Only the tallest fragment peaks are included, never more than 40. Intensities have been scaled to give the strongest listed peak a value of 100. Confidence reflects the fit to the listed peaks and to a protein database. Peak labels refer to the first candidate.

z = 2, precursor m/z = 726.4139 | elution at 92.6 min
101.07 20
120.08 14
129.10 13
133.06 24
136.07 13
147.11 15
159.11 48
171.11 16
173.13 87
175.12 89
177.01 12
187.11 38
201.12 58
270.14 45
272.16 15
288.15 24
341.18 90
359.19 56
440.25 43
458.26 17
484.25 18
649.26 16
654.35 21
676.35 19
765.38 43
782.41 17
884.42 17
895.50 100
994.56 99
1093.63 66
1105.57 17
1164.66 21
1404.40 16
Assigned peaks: y1 = 147.11 | y4 = 484.25 | y6 = 654.35 | y7 = 782.41 | y8 = 895.50 | y9 = 994.56 | y10 = 1093.63 | y11 = 1164.66 | b2 = 187.11 | b3 = 288.15 | b4 = 359.19 | b5 = 458.26 | y1-H2O = 129.10 | y7-NH3 = 765.38 | b3-H2O = 270.14 | b4-H2O = 341.18 | b5-H2O = 440.25 | a2 = 159.11 | internal-AV = 171.11 | internal-VT-CO = 173.13 | internal-VT = 201.12 | internal-VTA = 272.16 | Imm-Q = 101.07
Putative peptide: SVTAVVIQGLAEHK
Probability correct: 0.99
Elemental formula: C64H110N18O20
Monoisotopic mass: 1450.8144 Da
Bonds covered: 9 of 13
Protein: Ferredoxin-thioredoxin reductase catalytic chain, chloroplastic (CHLRE_03g193950v5, A8IWK2)
Location: 62-75
Taxon: Chlamydomonas reinhardtii
Neutral mass: 1450.813 Da
Residues whose order the peaks leave open: S1-V2, G9-L10, A11-H13

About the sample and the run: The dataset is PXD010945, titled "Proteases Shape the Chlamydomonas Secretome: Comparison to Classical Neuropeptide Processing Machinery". The material is from Chlamydomonas reinhardtii. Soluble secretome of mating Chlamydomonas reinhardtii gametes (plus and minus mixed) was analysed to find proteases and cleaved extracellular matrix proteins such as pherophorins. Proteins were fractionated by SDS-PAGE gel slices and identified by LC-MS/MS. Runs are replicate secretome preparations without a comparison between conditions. Digestion: trypsin. Instrument of acquisition: Orbitrap Fusion.